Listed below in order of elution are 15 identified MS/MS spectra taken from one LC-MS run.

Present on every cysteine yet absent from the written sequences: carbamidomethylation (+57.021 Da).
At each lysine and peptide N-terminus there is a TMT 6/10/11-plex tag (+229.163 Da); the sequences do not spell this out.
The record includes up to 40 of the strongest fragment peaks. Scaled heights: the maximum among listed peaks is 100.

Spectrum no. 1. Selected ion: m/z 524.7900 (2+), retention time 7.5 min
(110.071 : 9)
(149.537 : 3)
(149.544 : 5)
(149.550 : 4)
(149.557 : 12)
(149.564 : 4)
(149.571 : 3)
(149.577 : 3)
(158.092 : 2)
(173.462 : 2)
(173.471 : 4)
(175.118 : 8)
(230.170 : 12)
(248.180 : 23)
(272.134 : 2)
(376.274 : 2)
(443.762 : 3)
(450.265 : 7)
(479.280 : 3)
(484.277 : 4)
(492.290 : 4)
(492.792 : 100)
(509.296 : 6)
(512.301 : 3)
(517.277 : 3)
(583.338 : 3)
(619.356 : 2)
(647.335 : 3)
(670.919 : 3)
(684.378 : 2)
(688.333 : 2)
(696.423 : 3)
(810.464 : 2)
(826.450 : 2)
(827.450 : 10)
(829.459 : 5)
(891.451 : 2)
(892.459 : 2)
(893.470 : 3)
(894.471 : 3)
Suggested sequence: AM[+15.9949]QAINR [0.90]
Bond coverage: 2 of 6; Protein: Sulfite reductase [NADPH] subunit beta (CTHT_0039450, G0S4A2); Protein positions: 1077-1083; Protein's organism: Chaetomium thermophilum; Observed mass: 1047.565 Da; Residues the ladder does not order: A1-A4, I5-N6
Peak labels:
492.79 precursor-CH4SO++
230.17 whole tag
175.12 y1
583.34 b4-CH4SO
696.42 b5-CH4SO
647.34 b4
512.30 b3-CH4SO
272.13 y2-NH3
684.38 y6-CH4SO
158.09 y1-NH3
810.46 b6-CH4SO

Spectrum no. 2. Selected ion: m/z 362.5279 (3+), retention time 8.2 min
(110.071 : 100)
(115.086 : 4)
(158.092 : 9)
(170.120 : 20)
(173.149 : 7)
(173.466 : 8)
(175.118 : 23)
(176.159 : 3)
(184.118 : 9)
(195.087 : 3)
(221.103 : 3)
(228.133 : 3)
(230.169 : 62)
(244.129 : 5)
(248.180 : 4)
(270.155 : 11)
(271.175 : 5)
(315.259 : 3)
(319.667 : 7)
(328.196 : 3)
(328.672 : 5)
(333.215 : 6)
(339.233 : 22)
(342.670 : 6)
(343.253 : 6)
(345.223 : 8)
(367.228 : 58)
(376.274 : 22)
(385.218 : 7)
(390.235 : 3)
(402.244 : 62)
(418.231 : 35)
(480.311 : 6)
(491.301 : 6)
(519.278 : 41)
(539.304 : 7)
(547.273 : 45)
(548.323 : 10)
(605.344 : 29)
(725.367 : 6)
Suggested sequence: MGEHGGLR [0.99]
Bond coverage: 6 of 7; Protein: Protein YIP (CTHT_0044610, G0S955); Protein positions: 69-76; Protein's organism: Chaetomium thermophilum; Observed mass: 1084.562 Da; Residues the ladder does not order: G6-L7
Peak labels:
110.07 immonium H
402.24 y4
230.17 whole tag
547.27 b3
519.28 a3
418.23 b2
175.12 y1
270.16 y5++
158.09 y1-NH3
345.22 y3
539.30 y5
385.22 y4-NH3
725.37 y7
333.22 a1
342.67 b4++
271.18 y2-NH3
195.09 int HG
328.20 y3-NH3
228.13 int GGL
390.24 a2

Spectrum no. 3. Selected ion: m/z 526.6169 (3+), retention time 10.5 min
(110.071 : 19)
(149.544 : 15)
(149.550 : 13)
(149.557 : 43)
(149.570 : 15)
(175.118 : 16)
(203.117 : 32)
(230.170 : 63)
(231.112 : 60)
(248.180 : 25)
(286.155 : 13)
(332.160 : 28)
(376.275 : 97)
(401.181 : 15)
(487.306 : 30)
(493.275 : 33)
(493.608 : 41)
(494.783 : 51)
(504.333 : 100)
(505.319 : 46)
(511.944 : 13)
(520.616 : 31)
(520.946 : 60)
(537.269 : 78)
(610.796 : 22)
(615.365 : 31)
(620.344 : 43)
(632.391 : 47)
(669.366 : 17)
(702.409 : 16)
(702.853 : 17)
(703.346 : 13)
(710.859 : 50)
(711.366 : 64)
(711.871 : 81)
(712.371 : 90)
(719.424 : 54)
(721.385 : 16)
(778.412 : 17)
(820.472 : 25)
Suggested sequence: RWNNGTDEK [0.99]
Bond coverage: 5 of 8; Protein: ATP synthase subunit alpha (CTHT_0073120, G0SHR7); Protein positions: 229-237; Protein's organism: Chaetomium thermophilum; Observed mass: 1576.829 Da; Residues the ladder does not order: R1-N4
Peak labels:
376.28 y1
537.27 b7++
230.17 whole tag
520.95 precursor-NH3+++
505.32 y2
620.34 y3
520.62 precursor-H2O+++
487.31 y2-H2O
778.41 y5
669.37 b3-NH3
721.39 y4

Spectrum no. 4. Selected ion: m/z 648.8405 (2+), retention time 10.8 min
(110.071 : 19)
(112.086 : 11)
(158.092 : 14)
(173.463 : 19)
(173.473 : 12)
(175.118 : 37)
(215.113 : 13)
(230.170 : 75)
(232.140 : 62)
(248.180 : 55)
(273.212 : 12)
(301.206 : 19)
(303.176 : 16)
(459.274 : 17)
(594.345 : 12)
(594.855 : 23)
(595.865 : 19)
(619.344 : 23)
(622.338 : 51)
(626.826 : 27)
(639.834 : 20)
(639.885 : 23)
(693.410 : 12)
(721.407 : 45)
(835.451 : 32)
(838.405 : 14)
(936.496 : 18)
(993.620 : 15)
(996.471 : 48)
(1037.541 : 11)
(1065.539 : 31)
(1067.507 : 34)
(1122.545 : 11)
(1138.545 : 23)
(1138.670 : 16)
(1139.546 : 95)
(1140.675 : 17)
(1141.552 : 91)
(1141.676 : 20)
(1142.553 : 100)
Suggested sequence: AGTYVNTEGR [0.99]
Bond coverage: 8 of 9; Protein: NADH-ubiquinone oxidoreductase 78 kDa subunit, mitochondrial (CTHT_0005960, G0RYA1); Protein positions: 603-612; Protein's organism: Chaetomium thermophilum; Observed mass: 1295.666 Da; Residues the ladder does not order: G2-T3
Peak labels:
230.17 whole tag
232.14 y2
622.34 b4
996.47 y9
721.41 b5
175.12 y1
835.45 b6
1065.54 b8
639.83 precursor-H2O++
301.21 b1
936.50 b7
459.27 b3
838.41 y7
158.09 y1-NH3
215.11 y2-NH3
273.21 a1
594.35 a4
693.41 a5
1037.54 a8
112.09 immonium R-NH3

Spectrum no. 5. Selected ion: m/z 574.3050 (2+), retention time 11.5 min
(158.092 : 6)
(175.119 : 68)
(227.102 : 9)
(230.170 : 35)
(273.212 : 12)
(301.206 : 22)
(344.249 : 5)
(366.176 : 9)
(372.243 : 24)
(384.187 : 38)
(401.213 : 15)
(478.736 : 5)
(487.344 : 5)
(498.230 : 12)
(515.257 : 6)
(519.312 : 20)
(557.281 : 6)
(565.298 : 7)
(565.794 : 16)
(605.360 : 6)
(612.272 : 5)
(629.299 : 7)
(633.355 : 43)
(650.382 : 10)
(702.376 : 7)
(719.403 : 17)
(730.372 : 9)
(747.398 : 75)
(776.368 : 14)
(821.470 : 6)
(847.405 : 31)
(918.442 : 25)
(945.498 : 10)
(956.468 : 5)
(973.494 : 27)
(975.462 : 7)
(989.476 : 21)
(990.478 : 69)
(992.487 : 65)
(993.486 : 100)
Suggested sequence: AAFNNPER [0.99]
Bond coverage: 6 of 7; Protein: UV excision repair protein RAD23 (CTHT_0025730, G0S673); Protein positions: 171-178; Protein's organism: Chaetomium thermophilum; Observed mass: 1146.595 Da; Residues the ladder does not order: P6-E7
Peak labels:
747.40 b5
175.12 y1
633.36 b4
384.19 y3-NH3
230.17 whole tag
847.41 y7
973.49 b7
372.24 b2
301.21 b1
519.31 b3
719.40 a5
565.79 precursor-NH3++
401.21 y3
776.37 y6
273.21 a1
498.23 y4-NH3
945.50 a7
730.37 b5-NH3
227.10 int PE
629.30 y5
565.30 precursor-H2O++
158.09 y1-NH3
515.26 y4
605.36 a4
344.25 a2
956.47 b7-NH3
612.27 y5-NH3

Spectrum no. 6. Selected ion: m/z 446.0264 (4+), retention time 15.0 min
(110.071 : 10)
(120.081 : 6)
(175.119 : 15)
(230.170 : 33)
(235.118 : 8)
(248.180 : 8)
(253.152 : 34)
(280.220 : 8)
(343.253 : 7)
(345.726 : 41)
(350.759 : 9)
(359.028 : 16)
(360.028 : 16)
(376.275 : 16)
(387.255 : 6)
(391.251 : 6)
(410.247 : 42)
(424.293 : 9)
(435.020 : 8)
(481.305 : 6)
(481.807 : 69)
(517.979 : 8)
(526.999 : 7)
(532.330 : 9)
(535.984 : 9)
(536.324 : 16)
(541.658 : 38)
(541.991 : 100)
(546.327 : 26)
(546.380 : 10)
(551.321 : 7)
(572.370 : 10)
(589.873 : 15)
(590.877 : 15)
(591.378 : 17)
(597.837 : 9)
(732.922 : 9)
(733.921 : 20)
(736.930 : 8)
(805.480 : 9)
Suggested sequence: KLFDETGKR [0.99]
Bond coverage: 6 of 8; Protein: J domain-containing protein (CTHT_0065710, G0SGB3); Protein positions: 223-231; Protein's organism: Chaetomium thermophilum; Observed mass: 1780.076 Da; Residues the ladder does not order: T6-K8
Peak labels:
481.81 b4++
410.25 y5++
345.73 y4++
230.17 whole tag
546.33 b5++
536.32 b8+++
175.12 y1
572.37 y3-NH3
597.84 y8++
350.76 b2++
424.29 b3++
120.08 immonium F

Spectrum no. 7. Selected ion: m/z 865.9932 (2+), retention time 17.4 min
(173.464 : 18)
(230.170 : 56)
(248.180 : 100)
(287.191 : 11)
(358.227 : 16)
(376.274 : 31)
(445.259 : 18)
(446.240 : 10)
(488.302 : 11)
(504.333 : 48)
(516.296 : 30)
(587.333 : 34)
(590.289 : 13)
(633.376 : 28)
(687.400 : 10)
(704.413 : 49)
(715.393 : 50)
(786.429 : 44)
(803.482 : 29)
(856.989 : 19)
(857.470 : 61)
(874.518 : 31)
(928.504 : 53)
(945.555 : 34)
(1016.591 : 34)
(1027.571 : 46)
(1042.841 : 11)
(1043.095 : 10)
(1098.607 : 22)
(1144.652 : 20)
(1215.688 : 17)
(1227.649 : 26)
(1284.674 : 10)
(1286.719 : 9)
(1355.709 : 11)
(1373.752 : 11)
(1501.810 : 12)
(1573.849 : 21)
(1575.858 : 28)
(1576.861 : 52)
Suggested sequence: GASAAQAAAVAEGAK [0.99]
Bond coverage: 14 of 14; Protein: Zinc finger domain-containing protein (CTHT_0036810, G0S7M0); Protein positions: 151-165; Protein's organism: Chaetomium thermophilum; Observed mass: 1729.972 Da; Residues the ladder does not order: none
Peak labels:
857.47 b8
230.17 whole tag
928.50 b9
715.39 b6
704.41 y5
504.33 y3
1027.57 b10
786.43 b7
945.56 y8
587.33 b5
1016.59 y9
376.27 y1
874.52 y7
516.30 b4
803.48 y6
633.38 y4
1227.65 b12
1098.61 b11
1144.65 y10
856.99 precursor-H2O++
445.26 b3
1215.69 y11
358.23 b2
287.19 b1
1355.71 b14
1373.75 y13
488.30 a4
1284.67 b13
687.40 a6
1286.72 y12

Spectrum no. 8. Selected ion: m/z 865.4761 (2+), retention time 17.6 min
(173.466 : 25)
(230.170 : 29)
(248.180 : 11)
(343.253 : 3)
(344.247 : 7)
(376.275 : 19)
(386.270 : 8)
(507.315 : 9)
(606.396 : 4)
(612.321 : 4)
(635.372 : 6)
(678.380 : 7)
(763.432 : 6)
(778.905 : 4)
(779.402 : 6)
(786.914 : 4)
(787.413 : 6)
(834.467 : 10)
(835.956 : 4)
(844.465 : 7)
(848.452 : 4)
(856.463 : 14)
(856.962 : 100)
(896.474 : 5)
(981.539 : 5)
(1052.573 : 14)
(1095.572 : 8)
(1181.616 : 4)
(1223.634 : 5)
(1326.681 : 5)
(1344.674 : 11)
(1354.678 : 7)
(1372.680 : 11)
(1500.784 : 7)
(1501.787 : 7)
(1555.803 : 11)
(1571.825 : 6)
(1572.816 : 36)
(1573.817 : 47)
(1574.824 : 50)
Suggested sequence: RYEAFAQQMK [0.99]
Bond coverage: 9 of 9; Protein: Putative cell division control protein (CTHT_0027280, G0S6Y2); Protein positions: 772-781; Protein's organism: Chaetomium thermophilum; Observed mass: 1728.938 Da; Residues the ladder does not order: none
Peak labels:
856.96 precursor-NH3++
230.17 whole tag
376.28 y1
1052.57 y7
856.46 precursor-H2O++
1344.67 y9
834.47 y5
507.32 y2
386.27 b1
1095.57 b7
1354.68 b9
678.38 b3
635.37 y3
763.43 y4
1326.68 a9
1223.63 b8
981.54 y6
896.47 b5
612.32 b8++
1181.62 y8

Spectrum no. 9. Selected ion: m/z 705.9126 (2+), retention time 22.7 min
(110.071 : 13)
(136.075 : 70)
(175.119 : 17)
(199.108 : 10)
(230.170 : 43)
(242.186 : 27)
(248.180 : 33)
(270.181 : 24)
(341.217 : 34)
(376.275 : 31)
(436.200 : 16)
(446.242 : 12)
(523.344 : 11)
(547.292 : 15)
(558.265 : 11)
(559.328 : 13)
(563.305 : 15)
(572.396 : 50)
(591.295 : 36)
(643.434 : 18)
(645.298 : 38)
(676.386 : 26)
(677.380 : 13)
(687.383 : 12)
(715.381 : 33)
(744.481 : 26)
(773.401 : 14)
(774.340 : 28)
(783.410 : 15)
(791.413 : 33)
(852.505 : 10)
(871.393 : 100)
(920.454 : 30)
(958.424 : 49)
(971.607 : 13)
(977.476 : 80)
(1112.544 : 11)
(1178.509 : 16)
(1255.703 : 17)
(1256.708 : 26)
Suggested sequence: SEIVETFK [0.90]
Bond coverage: 4 of 7; Protein: Acetyltransferase-like protein (CTHT_0064420, G0SEN9); Protein positions: 260-267; Protein's organism: Chaetomium thermophilum; Observed mass: 1409.811 Da; Residues the ladder does not order: S1-E2, V4-T6
Peak labels:
230.17 whole tag
376.28 y1
559.33 b3
446.24 b2
523.34 y2
852.51 y5

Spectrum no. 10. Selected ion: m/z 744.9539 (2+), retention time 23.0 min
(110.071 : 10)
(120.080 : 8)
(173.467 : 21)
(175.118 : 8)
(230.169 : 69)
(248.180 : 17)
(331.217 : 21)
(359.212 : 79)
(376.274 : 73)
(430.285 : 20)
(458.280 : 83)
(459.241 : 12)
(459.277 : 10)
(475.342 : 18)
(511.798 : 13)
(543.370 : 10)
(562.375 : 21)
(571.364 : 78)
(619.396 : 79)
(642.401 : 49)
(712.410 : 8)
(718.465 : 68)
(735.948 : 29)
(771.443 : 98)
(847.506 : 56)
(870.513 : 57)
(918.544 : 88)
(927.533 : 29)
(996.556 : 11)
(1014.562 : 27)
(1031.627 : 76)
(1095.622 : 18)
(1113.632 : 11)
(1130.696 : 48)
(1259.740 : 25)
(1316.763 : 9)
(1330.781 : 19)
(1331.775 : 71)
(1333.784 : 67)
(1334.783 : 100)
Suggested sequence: EVLAEVGSVK [0.99]
Bond coverage: 9 of 9; Protein: 40S ribosomal protein s5-like protein (CTHT_0015350, G0S1Z0); Protein positions: 19-28; Protein's organism: Chaetomium thermophilum; Observed mass: 1487.893 Da; Residues the ladder does not order: none
Peak labels:
771.44 b5
918.54 y7
458.28 b2
619.40 y4
359.21 b1
571.36 b3
1031.63 y8
376.27 y1
230.17 whole tag
718.47 y5
870.51 b6
847.51 y6
642.40 b4
1130.70 y9
735.95 precursor-H2O++
927.53 b7
1014.56 b8
331.22 a1
562.38 y3
430.29 a2
475.34 y2
1095.62 b9-H2O
996.56 b8-H2O
1113.63 b9
543.37 a3

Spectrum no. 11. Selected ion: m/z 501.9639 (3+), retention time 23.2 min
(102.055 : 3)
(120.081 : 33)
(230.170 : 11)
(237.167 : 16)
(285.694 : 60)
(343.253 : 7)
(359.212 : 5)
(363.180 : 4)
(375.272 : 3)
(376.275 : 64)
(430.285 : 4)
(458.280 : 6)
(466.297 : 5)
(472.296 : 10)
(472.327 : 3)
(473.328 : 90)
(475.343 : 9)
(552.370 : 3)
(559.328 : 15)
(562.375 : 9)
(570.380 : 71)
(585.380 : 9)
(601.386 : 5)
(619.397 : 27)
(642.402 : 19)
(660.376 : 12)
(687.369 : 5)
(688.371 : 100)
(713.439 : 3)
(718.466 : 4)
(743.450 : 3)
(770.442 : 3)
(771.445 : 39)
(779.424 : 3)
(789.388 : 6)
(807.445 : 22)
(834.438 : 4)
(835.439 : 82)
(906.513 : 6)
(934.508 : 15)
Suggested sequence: ISEEFVPPK [0.99]
Bond coverage: 8 of 8; Protein: Eukaryotic translation initiation factor 3 subunit B (PRT1, G0RXS6); Protein positions: 138-146; Protein's organism: Chaetomium thermophilum; Observed mass: 1502.870 Da; Residues the ladder does not order: none
Peak labels:
688.37 b4
473.33 y2
835.44 b5
570.38 y3
376.28 y1
285.69 y3++
120.08 immonium F
807.45 a5
237.17 y2++
934.51 b6
559.33 b3
660.38 a4
230.17 whole tag
343.25 b1
906.51 a6
430.29 b2
102.06 immonium E
552.37 y3-H2O

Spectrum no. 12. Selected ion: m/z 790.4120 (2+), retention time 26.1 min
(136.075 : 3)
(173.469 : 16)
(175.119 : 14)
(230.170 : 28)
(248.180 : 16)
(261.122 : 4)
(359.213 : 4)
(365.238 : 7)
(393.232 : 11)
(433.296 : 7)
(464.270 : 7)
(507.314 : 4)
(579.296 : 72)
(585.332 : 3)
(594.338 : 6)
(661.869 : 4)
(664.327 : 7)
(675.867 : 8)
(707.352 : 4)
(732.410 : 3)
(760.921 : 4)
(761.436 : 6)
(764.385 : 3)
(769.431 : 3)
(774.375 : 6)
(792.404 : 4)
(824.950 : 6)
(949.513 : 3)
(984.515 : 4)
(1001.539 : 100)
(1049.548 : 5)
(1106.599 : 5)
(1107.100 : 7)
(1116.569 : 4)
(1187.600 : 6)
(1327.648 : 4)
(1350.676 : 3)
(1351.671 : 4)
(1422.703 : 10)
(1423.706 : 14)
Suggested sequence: YADPLPYLNER [0.90]
Bond coverage: 5 of 10; Protein: Uncharacterized protein (CTHT_0009840, G0S0F5); Protein positions: 24-34; Protein's organism: Chaetomium thermophilum; Observed mass: 1578.809 Da; Residues the ladder does not order: P4-Y7, L8-E10
Peak labels:
1001.54 y8
579.30 b3
230.17 whole tag
175.12 y1
393.23 b1
365.24 a1
464.27 b2
774.38 y6-NH3
1187.60 y10
1049.55 b7
261.12 int PY
1116.57 y9
984.52 y8-NH3
136.08 immonium Y

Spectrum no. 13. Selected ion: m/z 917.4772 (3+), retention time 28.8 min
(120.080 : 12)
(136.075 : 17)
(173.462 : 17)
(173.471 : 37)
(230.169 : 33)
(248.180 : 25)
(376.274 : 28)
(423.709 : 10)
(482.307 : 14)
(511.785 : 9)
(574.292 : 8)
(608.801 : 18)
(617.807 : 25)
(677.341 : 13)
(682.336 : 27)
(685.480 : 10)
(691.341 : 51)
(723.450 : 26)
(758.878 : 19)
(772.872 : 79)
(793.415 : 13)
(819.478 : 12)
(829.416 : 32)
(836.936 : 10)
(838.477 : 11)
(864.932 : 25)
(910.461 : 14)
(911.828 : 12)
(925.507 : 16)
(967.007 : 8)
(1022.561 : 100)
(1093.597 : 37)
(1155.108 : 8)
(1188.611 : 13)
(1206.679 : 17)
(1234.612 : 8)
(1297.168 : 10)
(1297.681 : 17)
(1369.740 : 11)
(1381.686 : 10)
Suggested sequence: ERESDSITSFYLAPSDGALPLPR [0.99]
Bond coverage: 11 of 22; Protein: nitric oxide dioxygenase (CTHT_0019520, G0S336); Protein positions: 164-186; Protein's organism: Chaetomium thermophilum; Observed mass: 2749.410 Da; Residues the ladder does not order: E1-D5, S6-T8, G17-L19, P20-R23
Peak labels:
1022.56 y10
772.87 b11++
691.34 b10++
1093.60 y11
230.17 whole tag
829.42 b12++
682.34 b10-H2O++
723.45 y7
617.81 b9++
864.93 b13++
608.80 b9-H2O++
136.08 immonium Y
1206.68 y12
925.51 y9
482.31 y4
793.42 y15-H2O++
120.08 immonium F
1369.74 y13
838.48 y8
423.71 b5++
1381.69 b10
511.79 y10++
574.29 b8++
1234.61 b9

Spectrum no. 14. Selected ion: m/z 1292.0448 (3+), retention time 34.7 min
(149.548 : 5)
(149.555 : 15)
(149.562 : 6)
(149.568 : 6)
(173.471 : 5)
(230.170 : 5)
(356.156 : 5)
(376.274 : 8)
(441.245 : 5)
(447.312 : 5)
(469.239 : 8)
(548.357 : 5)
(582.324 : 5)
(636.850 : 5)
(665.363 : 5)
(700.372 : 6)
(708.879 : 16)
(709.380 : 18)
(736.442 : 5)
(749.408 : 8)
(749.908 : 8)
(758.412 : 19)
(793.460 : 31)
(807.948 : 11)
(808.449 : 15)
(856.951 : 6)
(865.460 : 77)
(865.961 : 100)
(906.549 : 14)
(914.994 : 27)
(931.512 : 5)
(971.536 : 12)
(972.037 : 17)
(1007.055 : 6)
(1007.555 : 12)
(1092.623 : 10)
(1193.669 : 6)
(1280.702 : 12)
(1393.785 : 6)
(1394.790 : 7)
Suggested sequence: KASYSNYGSVVDVLAPGSNILSTWIGSTTAK [0.99]
Bond coverage: 19 of 30; Protein: Alkaline protease-like protein (CTHT_0040330, G0S9Y5); Protein positions: 304-334; Protein's organism: Chaetomium thermophilum; Observed mass: 3873.113 Da; Residues the ladder does not order: K1-Y7, P16-I20, S27-T28
Peak labels:
865.96 b12++ 13C
865.46 b12++
793.46 y6
914.99 b13++
758.41 b10++
709.38 b9++ 13C
972.04 b14++ 13C
708.88 b9++
808.45 b11++ 13C
906.55 y7
971.54 b14++
1007.56 b15++ 13C
1280.70 y10
807.95 b11++
1092.62 y8
469.24 int PGSNI
749.91 b10-H2O++ 13C
376.27 y1
749.41 b10-H2O++
1394.79 y11 13C
1393.79 y11
1007.06 b15++
1193.67 y9
856.95 b12-NH3++
636.85 b7++
230.17 whole tag
447.31 y2
736.44 y5
665.36 b8++
548.36 y3
931.51 y16++
582.32 int PGSNIL
356.16 int PGSN

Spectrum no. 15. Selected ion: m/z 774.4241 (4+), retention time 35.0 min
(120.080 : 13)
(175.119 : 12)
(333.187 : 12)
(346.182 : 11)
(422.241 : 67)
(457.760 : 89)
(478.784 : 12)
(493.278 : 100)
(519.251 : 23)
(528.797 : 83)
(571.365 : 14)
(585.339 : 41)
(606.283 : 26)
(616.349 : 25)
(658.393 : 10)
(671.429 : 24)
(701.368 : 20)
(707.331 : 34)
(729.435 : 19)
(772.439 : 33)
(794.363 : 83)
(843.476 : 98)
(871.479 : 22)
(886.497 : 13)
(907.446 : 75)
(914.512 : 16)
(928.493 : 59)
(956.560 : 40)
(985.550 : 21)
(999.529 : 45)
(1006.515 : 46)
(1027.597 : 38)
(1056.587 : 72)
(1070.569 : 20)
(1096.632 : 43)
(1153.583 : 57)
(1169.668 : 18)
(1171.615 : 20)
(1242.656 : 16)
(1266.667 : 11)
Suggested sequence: DLISNALAQQSVAAAAVATAAGGIQNLGNR [0.99]
Bond coverage: 15 of 29; Protein: RNA recognition motif-containing protein (CTHT_0069940, G0SHG5); Protein positions: 393-422; Protein's organism: Chaetomium thermophilum; Observed mass: 3093.667 Da; Residues the ladder does not order: D1-I3, Q9-V17, G23-I24, Q25-L27, G28-N29
Peak labels:
843.48 b6
928.49 y9
999.53 y10
956.56 b7
1027.60 b8
772.44 b5
871.48 y8
701.37 y6
1171.62 y12
1070.57 y11
1242.66 y13
571.37 b3
175.12 y1
346.18 y3
658.39 b4
Likely co-fragmented peptide: ASLDLNAAAIFVLSTSGESAR (3+), giving y3 333.19, y5 519.25, y6 606.28, b4 616.35, y7 707.33, b5 729.44, y8 794.36, y9 907.45, b7 914.51, b8 985.55, y10 1006.52, b9 1056.59, y11 1153.58, b10 1169.67, y12 1266.67

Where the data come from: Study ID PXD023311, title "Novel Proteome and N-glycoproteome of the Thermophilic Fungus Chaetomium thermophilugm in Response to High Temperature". The sample was prepared from Thermochaetoides thermophila. Conditions of this sample: strain: CGMCC 3.17990; material: mycelium; medium: CCM medium; time: 3 days growth; temperature: 30, 50 and 55 °C mixed in one TMT set; fraction: 18. The sample was digested using trypsin. The fragmentation method was HCD, and the measurements were made on Q Exactive Plus.